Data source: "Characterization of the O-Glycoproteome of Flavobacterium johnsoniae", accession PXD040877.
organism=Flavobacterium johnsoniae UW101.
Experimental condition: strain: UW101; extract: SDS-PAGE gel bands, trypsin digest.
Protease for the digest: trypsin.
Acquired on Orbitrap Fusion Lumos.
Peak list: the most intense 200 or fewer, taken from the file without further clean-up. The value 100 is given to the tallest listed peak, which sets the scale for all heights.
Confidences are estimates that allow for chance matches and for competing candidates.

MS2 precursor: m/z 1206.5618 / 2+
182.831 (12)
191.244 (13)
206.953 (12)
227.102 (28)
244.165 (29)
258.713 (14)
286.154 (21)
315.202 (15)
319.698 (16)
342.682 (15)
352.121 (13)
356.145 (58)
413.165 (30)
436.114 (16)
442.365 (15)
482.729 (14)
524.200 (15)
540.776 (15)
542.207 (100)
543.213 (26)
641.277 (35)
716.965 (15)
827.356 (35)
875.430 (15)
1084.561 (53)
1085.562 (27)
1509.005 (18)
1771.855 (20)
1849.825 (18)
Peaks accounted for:
227.10 b2
244.17 y2
286.15 internal-VW
315.20 y3
356.15 b3
413.17 b4
524.20 b5-H2O
542.21 b5
543.21 b5 iso1
641.28 b6
827.36 b7
1084.56 y11
1085.56 y11 iso1
1771.86 y17
Interpretation: (+26)-EAEGEVWVDESAPINDATSAAPK [40%]
Measured neutral mass: 2411.109 Da